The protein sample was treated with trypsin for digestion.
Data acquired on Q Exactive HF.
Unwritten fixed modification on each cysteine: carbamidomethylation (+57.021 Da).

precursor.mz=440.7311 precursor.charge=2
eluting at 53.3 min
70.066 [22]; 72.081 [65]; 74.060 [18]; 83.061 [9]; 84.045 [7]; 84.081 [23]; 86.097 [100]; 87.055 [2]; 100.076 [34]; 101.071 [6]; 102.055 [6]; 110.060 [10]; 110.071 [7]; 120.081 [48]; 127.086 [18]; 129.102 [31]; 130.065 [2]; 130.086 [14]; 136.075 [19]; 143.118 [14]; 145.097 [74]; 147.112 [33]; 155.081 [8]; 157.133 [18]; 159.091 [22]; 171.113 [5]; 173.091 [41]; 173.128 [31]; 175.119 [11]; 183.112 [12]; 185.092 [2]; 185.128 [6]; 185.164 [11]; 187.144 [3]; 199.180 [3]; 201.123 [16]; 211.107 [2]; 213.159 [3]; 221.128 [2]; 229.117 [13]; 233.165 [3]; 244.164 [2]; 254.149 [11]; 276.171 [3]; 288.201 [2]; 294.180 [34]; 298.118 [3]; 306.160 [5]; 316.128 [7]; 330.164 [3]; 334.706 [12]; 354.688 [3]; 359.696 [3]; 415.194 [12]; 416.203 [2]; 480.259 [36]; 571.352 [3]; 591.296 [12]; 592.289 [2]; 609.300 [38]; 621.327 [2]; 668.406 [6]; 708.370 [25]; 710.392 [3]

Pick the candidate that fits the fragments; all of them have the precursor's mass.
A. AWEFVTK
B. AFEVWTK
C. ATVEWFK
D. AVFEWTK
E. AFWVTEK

ATVEWFK, candidate C. Count the b and y ions that match: 1 for A, 1 for B, 7 for C, 2 for D and 1 for E.

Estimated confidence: confident
Explained peaks:
ion	m/z
y(1)	147.11
y(2)	294.18
y(3)	480.26
y(4)	609.30
y(5)	708.37
y(5)++	354.69
b(2)	173.09
y(1)-H2O	129.10
y(1)-NH3	130.09
y(2)-H2O	276.17
y(4)-H2O	591.30
b(2)-H2O	155.08
b(3)-H2O	254.15
a(2)	145.10
a(3)	244.16
internal TV-CO	173.13
internal TV-H2O	183.11
internal TV	201.12
internal VE-H2O	211.11
internal VE	229.12
internal EW-H2O	298.12
internal EW	316.13
internal TVE	330.16
internal VEW	415.19
imm V	72.08
imm T	74.06
imm E-H2O	84.05
imm K-NH3	84.08
imm E	102.06
imm F	120.08
imm W	159.09